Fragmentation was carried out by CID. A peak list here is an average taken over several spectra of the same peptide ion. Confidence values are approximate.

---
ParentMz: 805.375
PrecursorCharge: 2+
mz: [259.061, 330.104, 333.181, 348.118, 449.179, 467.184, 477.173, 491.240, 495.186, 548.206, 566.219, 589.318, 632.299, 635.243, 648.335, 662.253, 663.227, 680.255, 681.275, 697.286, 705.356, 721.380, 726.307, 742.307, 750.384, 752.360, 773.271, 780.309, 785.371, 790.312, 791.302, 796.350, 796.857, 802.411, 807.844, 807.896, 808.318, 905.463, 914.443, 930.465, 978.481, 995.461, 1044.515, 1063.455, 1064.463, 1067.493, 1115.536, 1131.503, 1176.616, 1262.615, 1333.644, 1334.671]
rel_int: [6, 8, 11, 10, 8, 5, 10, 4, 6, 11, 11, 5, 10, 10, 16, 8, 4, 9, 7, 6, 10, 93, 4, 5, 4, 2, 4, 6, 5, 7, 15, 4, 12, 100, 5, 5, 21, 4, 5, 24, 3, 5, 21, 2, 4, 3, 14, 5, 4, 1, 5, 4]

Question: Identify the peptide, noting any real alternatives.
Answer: EM[Oxidation]AFANQPGPAFASR
Confidence: 0.99

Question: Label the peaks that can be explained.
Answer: b3-H2O 330.104, y3 333.181, b3 348.118, a4 467.184, b4-H2O 477.173, b4 495.186, b5-H2O 548.206, b5 566.219, y6 648.335, b6-H2O 662.253, b6-NH3 663.227, b6 680.255, y7 705.356, y8-NH3 785.371, b7-H2O 790.312, b7-NH3 791.302, precursor-H2O++ 796.350, precursor-NH3++ 796.857, y8 802.411, b7 808.318, y9 930.465, y10 1044.515, y11 1115.536, y12 1262.615, y13 1333.644

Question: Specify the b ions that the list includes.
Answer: b3, b4, b5, b6 and b7.

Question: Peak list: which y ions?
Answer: y3, y6, y7, y8, y9, y10, y11, y12 and y13.